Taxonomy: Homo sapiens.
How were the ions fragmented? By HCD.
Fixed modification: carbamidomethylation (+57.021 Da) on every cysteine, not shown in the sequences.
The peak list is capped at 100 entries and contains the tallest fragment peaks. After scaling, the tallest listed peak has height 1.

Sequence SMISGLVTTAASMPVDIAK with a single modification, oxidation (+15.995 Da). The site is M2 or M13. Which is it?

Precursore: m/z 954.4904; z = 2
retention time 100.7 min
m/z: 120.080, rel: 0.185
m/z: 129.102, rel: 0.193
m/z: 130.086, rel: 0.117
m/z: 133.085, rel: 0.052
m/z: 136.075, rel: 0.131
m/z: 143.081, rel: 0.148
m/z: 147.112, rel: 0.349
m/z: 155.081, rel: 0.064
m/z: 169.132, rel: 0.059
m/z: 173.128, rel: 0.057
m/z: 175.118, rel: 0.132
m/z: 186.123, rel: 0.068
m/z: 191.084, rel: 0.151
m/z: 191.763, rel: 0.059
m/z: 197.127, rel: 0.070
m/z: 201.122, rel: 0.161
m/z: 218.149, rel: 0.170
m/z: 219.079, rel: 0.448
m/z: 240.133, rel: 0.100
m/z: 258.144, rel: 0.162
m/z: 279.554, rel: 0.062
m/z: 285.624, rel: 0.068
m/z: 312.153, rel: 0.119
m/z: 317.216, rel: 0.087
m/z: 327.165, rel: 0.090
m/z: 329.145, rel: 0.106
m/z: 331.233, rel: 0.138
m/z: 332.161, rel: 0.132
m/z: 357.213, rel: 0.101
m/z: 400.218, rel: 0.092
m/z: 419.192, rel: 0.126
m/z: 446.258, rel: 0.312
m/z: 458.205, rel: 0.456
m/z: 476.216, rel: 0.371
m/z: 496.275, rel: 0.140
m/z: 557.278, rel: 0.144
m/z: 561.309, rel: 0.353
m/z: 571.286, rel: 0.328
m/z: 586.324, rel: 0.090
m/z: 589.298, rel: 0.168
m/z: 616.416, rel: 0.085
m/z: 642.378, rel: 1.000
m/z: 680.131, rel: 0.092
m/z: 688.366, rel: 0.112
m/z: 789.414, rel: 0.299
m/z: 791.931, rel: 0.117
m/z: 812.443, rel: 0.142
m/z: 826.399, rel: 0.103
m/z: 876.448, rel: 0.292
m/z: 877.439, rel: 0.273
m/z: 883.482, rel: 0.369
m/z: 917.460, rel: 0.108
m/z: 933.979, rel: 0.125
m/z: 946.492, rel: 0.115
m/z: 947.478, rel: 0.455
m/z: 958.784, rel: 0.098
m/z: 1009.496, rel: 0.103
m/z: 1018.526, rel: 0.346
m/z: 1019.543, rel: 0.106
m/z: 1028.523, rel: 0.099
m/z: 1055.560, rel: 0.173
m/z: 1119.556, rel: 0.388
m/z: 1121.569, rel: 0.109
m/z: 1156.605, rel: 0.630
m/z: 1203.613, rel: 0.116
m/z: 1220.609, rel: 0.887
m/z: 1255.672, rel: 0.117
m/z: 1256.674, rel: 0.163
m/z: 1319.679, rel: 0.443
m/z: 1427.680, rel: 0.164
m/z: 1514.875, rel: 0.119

site: M13 | peptide: SMISGLVTTAASM[+15.9949]PVDIAK. b2 at 219.079, y9 at 947.478 and y12 at 1220.609 will fit M13 but will not fit M2.

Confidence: 0.99
Peak labels: [(147.112, "y1"), (218.149, "y2"), (331.233, "y3"), (446.258, "y4"), (642.378, "y6"), (876.448, "y8"), (947.478, "y9"), (1018.526, "y10"), (1220.609, "y12"), (1319.679, "y13"), (219.079, "b2"), (332.161, "b3"), (419.192, "b4"), (476.216, "b5"), (589.298, "b6"), (688.366, "b7"), (789.414, "b8"), (1119.556, "b12"), (129.102, "y1-H2O"), (130.086, "y1-NH3"), (201.122, "y2-NH3"), (812.443, "y8-CH4SO"), (883.482, "y9-CH4SO"), (1055.560, "y11-CH4SO"), (458.205, "b5-H2O"), (571.286, "b6-H2O"), (191.084, "a2"), (143.081, "internal AA"), (169.132, "internal PV-CO"), (197.127, "internal PV"), (240.133, "internal ISG-H2O"), (258.144, "internal ISG"), (312.153, "internal PVD"), (357.213, "internal SGLV"), (496.275, "internal PVDIA")]